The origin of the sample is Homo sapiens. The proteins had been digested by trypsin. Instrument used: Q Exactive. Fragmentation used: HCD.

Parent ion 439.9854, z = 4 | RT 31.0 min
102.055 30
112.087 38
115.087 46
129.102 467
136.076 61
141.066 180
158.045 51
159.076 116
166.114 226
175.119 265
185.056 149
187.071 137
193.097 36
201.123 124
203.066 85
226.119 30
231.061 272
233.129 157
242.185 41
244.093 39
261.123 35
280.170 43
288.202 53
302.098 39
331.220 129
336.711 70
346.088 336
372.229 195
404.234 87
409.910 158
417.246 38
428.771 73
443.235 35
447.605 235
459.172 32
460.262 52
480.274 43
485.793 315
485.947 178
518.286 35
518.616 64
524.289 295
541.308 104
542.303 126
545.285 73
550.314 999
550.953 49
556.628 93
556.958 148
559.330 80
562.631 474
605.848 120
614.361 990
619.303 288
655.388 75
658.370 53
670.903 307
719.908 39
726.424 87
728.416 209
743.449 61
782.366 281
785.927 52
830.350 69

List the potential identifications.
AN(deam)DDLKENIAIVERR
Confidence in the match: fairly high
Runners-up: n/a

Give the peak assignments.
550.314 = y9^2 | 614.361 = y10^2 | 562.631 = y14^3 | 346.088 = internal-N(deam)DD | 485.793 = y8^2 | 670.903 = y11^2 | 524.289 = y13^3 | 231.061 = internal-N(deam)D | 175.119 = y1 | 447.605 = y11^3 | 166.114 = y2^2 | 728.416 = y12^2 | 372.229 = y6^2 | 485.947 = y12^3 | 409.910 = y10^3 | 187.071 = b2 | 331.220 = y2 | 542.303 = y4-NH3 | 605.848 = y10-NH3^2 | 159.076 = a2 | 541.308 = y9-H2O^2 | 726.424 = y6-NH3 | 203.066 = internal-N(deam)D-CO | 559.330 = y4 | 655.388 = y5-NH3 | 428.771 = y7^2 | 336.711 = y5^2 | 743.449 = y6 | 460.262 = y3 | 785.927 = y13^2 | 280.170 = y4^2 | 242.185 = internal-LK | 302.098 = b3 | 719.908 = y12-NH3^2 | 244.093 = internal-EN | 112.087 = R-NH3 immonium | 443.235 = y3-NH3 | 459.172 = internal-N(deam)DDL | 102.055 = E immonium

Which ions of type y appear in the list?
y1, y2, y3, y4, y5, y6, y7, y8, y9, y10, y11, y12, y13 and y14.

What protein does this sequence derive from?
Myosin-6 (MYH6, P13533), residues 1665 to 1679; the same sequence is also encoded elsewhere (other genes: 1).

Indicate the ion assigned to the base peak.
What appears at m/z 550.314 is y9^2, namely the last 9 residues (ENIAIVERR), charge 2+.

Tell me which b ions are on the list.
b2 and b3.